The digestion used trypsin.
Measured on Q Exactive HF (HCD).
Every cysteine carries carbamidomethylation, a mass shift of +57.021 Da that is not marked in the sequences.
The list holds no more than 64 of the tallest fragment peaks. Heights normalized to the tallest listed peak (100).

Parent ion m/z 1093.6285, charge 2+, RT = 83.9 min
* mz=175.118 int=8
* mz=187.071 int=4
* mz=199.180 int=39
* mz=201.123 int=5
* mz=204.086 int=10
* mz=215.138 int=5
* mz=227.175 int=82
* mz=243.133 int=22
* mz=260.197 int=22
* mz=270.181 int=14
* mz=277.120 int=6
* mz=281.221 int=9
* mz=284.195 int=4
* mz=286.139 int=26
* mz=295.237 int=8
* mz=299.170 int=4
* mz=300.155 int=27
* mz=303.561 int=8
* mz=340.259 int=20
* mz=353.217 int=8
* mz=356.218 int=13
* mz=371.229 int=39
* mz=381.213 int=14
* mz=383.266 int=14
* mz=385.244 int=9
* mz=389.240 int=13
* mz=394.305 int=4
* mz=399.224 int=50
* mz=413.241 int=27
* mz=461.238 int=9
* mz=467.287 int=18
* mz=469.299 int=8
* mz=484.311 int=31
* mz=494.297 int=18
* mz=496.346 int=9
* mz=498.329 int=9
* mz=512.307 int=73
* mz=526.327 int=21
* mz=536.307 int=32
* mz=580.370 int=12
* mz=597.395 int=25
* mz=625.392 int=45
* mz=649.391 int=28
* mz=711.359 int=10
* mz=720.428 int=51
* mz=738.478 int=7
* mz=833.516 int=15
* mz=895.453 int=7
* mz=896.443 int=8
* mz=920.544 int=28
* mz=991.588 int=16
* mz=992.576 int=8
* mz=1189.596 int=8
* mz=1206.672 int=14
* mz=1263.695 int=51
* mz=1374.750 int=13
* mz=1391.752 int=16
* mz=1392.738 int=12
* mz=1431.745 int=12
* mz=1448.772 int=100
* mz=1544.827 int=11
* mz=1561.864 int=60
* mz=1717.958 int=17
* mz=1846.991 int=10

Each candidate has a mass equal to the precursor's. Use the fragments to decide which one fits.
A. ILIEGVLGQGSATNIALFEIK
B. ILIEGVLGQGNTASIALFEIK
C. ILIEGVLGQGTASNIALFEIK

The answer is B, ILIEGVLGQGNTASIALFEIK. Matched b and y ions stand at 19 for A, 21 for B and 19 for C.

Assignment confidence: 99%
Annotated peaks:
1448.772 → y14
227.175 → b2
1561.864 → y15
720.428 → y6
1263.695 → y12
399.224 → internal IEGV
625.392 → b6
199.180 → a2
371.229 → y3-H2O
536.307 → y4
920.544 → y8
649.391 → y5
300.155 → internal IEG
413.241 → internal LIEG
286.139 → internal EGV
597.395 → a6
260.197 → y2
243.133 → internal IE
526.327 → b5
340.259 → b3
1717.958 → y17
1391.752 → y13
991.588 → y9
833.516 → y7
1206.672 → y11
270.181 → internal GVL
356.218 → internal LIE
389.240 → y3
1431.745 → y14-NH3
1544.827 → y15-NH3
1846.991 → y18
385.244 → internal SIAL
498.329 → a5
461.238 → internal ALFE
469.299 → b4
738.478 → b7
277.120 → internal FE
201.123 → internal SI
215.138 → internal IE-CO
187.071 → internal EG
299.170 → internal LGQ